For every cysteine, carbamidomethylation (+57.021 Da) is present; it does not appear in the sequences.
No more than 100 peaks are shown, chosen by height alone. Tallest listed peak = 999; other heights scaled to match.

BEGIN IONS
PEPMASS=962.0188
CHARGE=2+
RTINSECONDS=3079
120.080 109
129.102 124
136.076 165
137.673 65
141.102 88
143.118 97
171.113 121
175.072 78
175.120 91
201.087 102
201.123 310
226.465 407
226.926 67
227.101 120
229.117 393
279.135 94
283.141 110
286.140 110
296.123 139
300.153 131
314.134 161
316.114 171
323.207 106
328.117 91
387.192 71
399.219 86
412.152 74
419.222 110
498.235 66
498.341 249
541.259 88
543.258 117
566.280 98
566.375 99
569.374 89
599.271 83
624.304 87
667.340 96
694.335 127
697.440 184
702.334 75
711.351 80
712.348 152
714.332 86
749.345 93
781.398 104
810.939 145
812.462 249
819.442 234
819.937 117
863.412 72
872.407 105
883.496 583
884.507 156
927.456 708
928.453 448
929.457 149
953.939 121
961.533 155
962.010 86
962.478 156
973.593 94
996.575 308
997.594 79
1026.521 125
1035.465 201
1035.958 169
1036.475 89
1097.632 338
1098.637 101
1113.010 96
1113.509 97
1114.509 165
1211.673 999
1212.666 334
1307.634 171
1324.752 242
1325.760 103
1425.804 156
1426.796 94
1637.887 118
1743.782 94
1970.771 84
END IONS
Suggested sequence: GLDPDTINTLADQAPLLR (prob. 0.90)
PTMs: none | Formula: C83H139N23O29 | Theoretical neutral mass: 1922.0109 Da | Precursor mass error: +6.3 ppm | Explained intensity: 53% | Backbone bonds with an ion: 13 of 17 | Observed mass: 1922.023 Da | Order not fixed by the main ion series: G1-L2, P4-D5, P15-L17
Labelled peaks:
175.120  y1
498.341  y4
569.374  y5
697.440  y6
812.462  y7
883.496  y8
996.575  y9
1097.632  y10
1211.673  y11
1324.752  y12
1425.804  y13
1637.887  y15
819.442  y15²⁺
171.113  b2
286.140  b3
599.271  b6
712.348  b7
927.456  b9
810.939  y15-NH3²⁺
694.335  b7-H2O
143.118  a2
962.010  precursor²⁺
296.123  PDT-H2O internal
314.134  PDT internal
328.117  DPD internal
541.259  PDTIN internal
819.937  y15²⁺+i
884.507  y8+i
928.453  b9+i
929.457  b9+2i
1098.637  y10+i
1325.760  y12+i
1426.796  y13+i
Probably co-isolated: VEAEDLGVYYCFQGSHVPYTFGGGTK, charge 3, m/z 961.11; its peaks: b2 229.117, b3 300.153, y5 419.222, y7 667.340, b7 714.332, y10 1026.521, y13 1307.634

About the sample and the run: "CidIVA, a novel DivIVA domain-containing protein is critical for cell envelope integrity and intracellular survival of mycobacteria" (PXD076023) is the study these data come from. The sample: organism: Mycobacterium smegmatis; material: cell lysate immunoprecipitate; treatment: anti-FLAG pull-down; time: 12 h growth. The digest was prepared with trypsin. The fragmentation method was HCD, and the measurements were made on orbitrap.